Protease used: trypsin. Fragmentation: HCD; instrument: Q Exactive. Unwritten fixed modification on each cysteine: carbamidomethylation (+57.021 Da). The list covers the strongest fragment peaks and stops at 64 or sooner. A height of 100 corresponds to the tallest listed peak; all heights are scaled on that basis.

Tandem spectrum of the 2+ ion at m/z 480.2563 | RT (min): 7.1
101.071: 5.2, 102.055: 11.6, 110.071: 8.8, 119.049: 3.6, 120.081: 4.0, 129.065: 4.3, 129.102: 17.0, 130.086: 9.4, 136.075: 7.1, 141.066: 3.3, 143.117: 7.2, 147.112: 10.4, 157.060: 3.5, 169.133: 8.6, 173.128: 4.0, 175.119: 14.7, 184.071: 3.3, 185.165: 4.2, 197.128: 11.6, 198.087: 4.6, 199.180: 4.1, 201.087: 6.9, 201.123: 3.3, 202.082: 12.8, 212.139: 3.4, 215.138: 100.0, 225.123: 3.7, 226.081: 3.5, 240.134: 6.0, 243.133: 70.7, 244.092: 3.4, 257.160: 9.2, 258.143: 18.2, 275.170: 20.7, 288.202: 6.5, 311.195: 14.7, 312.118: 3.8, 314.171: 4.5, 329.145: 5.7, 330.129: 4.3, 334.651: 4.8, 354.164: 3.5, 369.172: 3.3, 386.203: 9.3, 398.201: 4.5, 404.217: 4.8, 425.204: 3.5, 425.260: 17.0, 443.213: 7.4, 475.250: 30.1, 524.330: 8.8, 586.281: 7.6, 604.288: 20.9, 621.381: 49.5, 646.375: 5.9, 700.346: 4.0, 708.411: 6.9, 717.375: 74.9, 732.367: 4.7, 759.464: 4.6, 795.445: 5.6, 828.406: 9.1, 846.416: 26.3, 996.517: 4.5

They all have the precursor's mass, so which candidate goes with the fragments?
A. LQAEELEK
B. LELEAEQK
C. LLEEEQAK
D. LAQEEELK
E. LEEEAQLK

Select B (LELEAEQK). Matched b and y ions per candidate: 2 for A, 8 for B, 4 for C, 2 for D and 4 for E.

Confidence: secure, 99%
Annotation:
215.138: a2
717.375: y6
243.133: b2
475.250: y4
846.416: y7
604.288: y5
275.170: y2
258.143: y2-NH3
129.102: y1-H2O
102.055: imm(E)
147.112: y1
130.086: y1-NH3
386.203: y3-H2O
257.160: y2-H2O
828.406: y7-H2O
586.281: y5-H2O
443.213: internal ELEA
201.087: internal EA
329.145: internal AEQ
101.071: imm(Q)
404.217: y3
314.171: internal LEA
330.129: internal EAE
700.346: y6-NH3
312.118: internal EAE-H2O
225.123: b2-H2O